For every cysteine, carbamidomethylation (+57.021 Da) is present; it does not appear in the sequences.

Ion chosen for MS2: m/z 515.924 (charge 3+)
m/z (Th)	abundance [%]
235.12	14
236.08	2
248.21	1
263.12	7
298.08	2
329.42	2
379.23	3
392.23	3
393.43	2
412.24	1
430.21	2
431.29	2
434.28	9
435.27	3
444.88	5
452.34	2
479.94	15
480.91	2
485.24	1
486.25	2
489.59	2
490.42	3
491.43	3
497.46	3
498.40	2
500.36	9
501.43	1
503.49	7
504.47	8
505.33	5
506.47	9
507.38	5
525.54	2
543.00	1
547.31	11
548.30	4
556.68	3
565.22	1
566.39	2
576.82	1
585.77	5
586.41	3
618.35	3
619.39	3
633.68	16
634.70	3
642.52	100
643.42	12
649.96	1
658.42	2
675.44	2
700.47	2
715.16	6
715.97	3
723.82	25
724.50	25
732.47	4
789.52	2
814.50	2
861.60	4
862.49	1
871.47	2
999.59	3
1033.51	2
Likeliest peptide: VYIHEDGGQIWTK 0.99
Modifications: none
Protein match: O-fucosyltransferase family protein (CHLRE_18g749047v5, A0A2K3CNJ2)
Precursor neutral mass: 1544.750 Da
Peaks accounted for: 235.12 [a2+]; 263.12 [b2+]; 379.23 [b6++]; 434.28 [y3+]; 435.27 [y3+ isotope]; 500.36 [b9++]; 547.31 [y4+]; 548.30 [y4+ isotope]; 585.77 [y10++]; 633.68 [y11-H2O++ or y11-NH3++]; 642.52 [y11++]; 700.47 [b12++]; 723.82 [y12++]; 732.47 [y6+]; 789.52 [y7+]; 871.47 [b8+]; 999.59 [b9+]; 1033.51 [y9+]

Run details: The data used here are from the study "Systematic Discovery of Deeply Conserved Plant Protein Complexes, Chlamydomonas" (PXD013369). In terms of species, the sample is from Chlamydomonas reinhardtii. The sample: run type: fraction series; strain: UTEX 2337 (cell wall-less); material: whole cells; extract: nuclear extract (CelLytic PN kit); method: size exclusion fractionation (BioSep-SEC-s4000), Orbitrap Fusion; fraction: 34. Digestion protease: trypsin. Fragments were measured at unit resolution, so match them within 0.5 m/z.